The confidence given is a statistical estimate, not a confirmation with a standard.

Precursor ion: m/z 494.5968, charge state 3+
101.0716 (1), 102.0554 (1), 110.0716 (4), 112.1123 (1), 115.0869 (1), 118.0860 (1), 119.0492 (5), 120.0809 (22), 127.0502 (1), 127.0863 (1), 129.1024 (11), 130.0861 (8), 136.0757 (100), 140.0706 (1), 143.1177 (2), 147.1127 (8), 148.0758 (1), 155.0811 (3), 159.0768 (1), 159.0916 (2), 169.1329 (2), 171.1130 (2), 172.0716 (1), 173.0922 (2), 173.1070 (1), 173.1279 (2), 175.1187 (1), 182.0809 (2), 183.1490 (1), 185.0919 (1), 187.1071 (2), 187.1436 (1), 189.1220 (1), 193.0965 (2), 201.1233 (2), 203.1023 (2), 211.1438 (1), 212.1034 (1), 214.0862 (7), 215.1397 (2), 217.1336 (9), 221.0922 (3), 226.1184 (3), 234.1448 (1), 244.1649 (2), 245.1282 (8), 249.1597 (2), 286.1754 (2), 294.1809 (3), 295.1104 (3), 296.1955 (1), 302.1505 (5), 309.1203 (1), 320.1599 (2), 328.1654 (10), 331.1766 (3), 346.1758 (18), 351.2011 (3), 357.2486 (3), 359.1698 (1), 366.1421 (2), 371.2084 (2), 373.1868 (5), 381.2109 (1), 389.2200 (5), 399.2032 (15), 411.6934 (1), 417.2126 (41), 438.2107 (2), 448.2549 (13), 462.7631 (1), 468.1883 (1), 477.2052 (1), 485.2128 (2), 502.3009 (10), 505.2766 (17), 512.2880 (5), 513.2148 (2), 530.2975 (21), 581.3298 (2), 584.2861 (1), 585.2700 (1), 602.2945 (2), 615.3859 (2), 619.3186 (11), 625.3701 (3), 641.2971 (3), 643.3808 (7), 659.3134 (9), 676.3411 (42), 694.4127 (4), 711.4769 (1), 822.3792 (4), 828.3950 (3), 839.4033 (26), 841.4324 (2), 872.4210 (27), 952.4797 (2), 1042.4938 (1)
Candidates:
1) PFTAILYGNGPGFK, probability 99%
Mods: none
Precursor mass error: -1.9 ppm
Intensity explained: 77%
Backbone bonds with an ion: 12 of 13
Taxon: Danio rerio
Fragment assignments: {"imm. Y": 136.08, "y7": 676.34, "b4": 417.21, "y8": 839.40, "imm. F": 120.08, "b5": 530.30, "b3": 346.18, "y5": 505.28, "b4-H2O": 399.20, "y4": 448.25, "y1-H2O": 129.10, "y6": 619.32, "b3-H2O": 328.17, "a5": 502.30, "a2": 217.13, "y7-NH3": 659.31, "y1": 147.11, "b2": 245.13, "y1-NH3": 130.09, "b6": 643.38, "b5-H2O": 512.29, "a4": 389.22, "internal-PGF": 302.15, "y8-NH3": 822.38, "y2": 294.18, "b6-H2O": 625.37, "internal-GP": 155.08, "y3": 351.20, "internal-YG": 221.09, "internal-TA": 173.09, "internal-FTA": 320.16, "internal-TAI": 286.18, "y9": 952.48, "a6": 615.39, "y6-NH3": 602.29, "internal-YG-CO": 193.10, "y8-NH3(2+)": 411.69, "internal-GPGF": 359.17, "internal-GN": 172.07, "internal-GPG": 212.10, "internal-GP-CO": 127.09}

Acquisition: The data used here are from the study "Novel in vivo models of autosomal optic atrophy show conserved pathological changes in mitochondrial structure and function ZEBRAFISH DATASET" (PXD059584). Sample origin: Danio rerio. Sample details: material: larval heads. For digestion, trypsin was used. Instrument used: Q Exactive. Multiply charged fragments may be listed at their singly charged m/z, since the data were charge-deconvoluted.